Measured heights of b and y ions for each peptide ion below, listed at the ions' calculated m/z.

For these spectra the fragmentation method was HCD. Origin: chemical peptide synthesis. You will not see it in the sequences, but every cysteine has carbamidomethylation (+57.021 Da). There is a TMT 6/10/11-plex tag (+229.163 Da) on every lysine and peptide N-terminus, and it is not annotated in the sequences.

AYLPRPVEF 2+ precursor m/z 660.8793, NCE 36
166.086 8 y1
295.129 4 y2
301.207 27 b1
394.197 2 y3
415.758 35 b5++
464.271 49 b2
491.250 18 y4
513.819 8 b7++
577.355 100 b3
578.340 38 b8++
647.351 3 y5
674.407 5 b4
744.404 32 y6
830.509 4 b5
857.488 15 y7
1020.551 34 y8

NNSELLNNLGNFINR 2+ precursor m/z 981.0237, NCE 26
175.119 51 y1
289.162 29 y2
344.213 53 b1
402.246 23 y3
458.256 38 b2
545.288 33 b3
549.314 19 y4
663.357 9 y5
674.331 100 b4
720.379 61 y6
787.415 78 b5
833.463 32 y7
900.499 92 b6
947.506 38 y8
1014.542 37 b7
1061.549 80 y9
1128.585 42 b8
1174.633 56 y10
1241.669 52 b9
1287.717 65 y11
1298.690 10 b10
1412.733 18 b11
1559.802 25 b12
1617.834 27 y14
1672.886 16 b13
1786.929 18 b14

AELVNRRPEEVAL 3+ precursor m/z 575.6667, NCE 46
132.102 61 y1
203.139 28 y2
301.207 34 b1
302.207 3 y3
430.250 100 b2
431.250 19 y4
456.777 11 b6++
534.827 5 b7++
543.334 90 b3
591.833 7 y10++
642.402 28 b4
647.875 12 b9++
648.375 13 y11++
712.396 14 b10++
712.896 9 y12++
756.445 12 b5
813.446 4 y7
912.546 3 b6

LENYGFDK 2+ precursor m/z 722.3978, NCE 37
343.254 41 b1
376.276 100 y1
472.297 49 b2
491.303 19 y2
586.340 44 b3
638.371 12 y3
695.393 37 y4
749.403 21 b4
806.425 19 b5
858.456 19 y5
953.493 10 b6
972.499 18 y6
1068.520 42 b7
1101.541 16 y7

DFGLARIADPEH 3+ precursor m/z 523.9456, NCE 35
156.077 51 y1
249.103 1 y4++
285.119 3 y2
345.197 4 b1
382.172 13 y3
445.258 4 b6++
537.319 3 b8++
549.287 3 b3
594.832 100 b9++
643.359 4 b10++
662.371 3 b4
707.880 25 b11++

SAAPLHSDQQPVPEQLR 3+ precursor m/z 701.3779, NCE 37
175.119 16 y1
288.203 3 y2
317.202 5 b1
321.682 4 y5++
388.239 15 b2
403.740 29 b6++
416.262 11 y3
447.256 19 b7++
459.276 63 b3
504.769 45 b8++
545.304 3 y4
556.329 17 b4
568.799 31 b9++
632.828 22 b10++
642.357 43 y5
669.413 100 b5
681.354 3 b11++
717.360 3 y12++
730.888 2 b12++
741.425 8 y6
806.472 7 b6
838.478 92 y7
893.504 1 b7
966.537 8 y8
1008.531 3 b8
1094.595 11 y9
1136.590 1 b9
1209.622 8 y10
1296.654 14 y11
1433.713 1 y12